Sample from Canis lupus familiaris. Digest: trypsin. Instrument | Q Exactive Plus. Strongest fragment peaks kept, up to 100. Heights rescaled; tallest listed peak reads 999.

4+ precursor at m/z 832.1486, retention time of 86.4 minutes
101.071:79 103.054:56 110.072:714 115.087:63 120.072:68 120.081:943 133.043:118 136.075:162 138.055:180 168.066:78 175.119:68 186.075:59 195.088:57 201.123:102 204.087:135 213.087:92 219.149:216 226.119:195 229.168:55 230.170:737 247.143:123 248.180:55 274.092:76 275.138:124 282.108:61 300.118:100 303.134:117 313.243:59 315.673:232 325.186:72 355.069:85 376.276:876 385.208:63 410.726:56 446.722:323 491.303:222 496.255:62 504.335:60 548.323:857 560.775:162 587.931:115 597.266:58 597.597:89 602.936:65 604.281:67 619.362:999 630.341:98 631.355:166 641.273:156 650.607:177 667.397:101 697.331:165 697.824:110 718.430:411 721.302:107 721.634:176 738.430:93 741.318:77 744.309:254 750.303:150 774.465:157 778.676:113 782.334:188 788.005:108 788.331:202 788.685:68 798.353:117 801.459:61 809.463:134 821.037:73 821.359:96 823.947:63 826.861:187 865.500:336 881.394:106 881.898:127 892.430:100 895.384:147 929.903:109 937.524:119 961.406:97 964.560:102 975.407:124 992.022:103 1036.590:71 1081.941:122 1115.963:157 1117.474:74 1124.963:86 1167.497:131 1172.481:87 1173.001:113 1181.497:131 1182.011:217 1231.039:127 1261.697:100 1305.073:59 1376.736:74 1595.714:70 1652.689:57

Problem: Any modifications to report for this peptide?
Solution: Yes. On the peptide: a TMT 6/10/11-plex tag on the N-terminus, deamidation on N12, carbamidomethylation on C15 and a TMT 6/10/11-plex tag on K26.

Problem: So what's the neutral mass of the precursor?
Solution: 3324.565 Da, obtained as 4 × (m/z − 1.00728).

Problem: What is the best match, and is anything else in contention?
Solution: (+229.16)-REDFDVESADSN(+0.98)GHC(+57.02)PDSLVFVAGDK(+229.16)
Est. probability: 90%
Also possible: -

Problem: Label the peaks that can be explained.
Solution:
376.28 → y1
491.30 → y2
548.32 → y3
619.36 → y4
718.43 → y5
865.50 → y6
964.56 → y7
1376.74 → y11
630.34 → b3
315.67 → b3(2+)
892.43 → b5
446.72 → b5(2+)
496.26 → b6(2+)
560.78 → b7(2+)
604.28 → b8(2+)
697.33 → b10(2+)
1595.71 → b12
798.35 → b12(2+)
826.86 → b13(2+)
895.38 → b14(2+)
597.27 → b14(3+)
975.41 → b15(2+)
650.61 → b15(3+)
721.30 → b17(3+)
1124.96 → b18(2+)
750.30 → b18(3+)
1181.50 → b19(2+)
788.01 → b19(3+)
1231.04 → b20(2+)
821.04 → b20(3+)
1261.70 → y10-H2O
631.36 → y10-H2O(2+)
1115.96 → b18-H2O(2+)
1172.48 → b19-H2O(2+)
1173.00 → b19-NH3(2+)
195.09 → int GH
201.12 → int SL
213.09 → int PD
219.15 → int VF-CO
247.14 → int VF
282.11 → int PDS-H2O
300.12 → int PDS
110.07 → H immonium
120.08 → F immonium
133.04 → C(cam) immonium
230.17 → whole tag
597.60 → b14(3+) isotope
721.63 → b17(3+) isotope

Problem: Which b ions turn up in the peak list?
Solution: b3, b5, b6, b7, b8, b10, b12, b13, b14, b15, b17, b18, b19 and b20.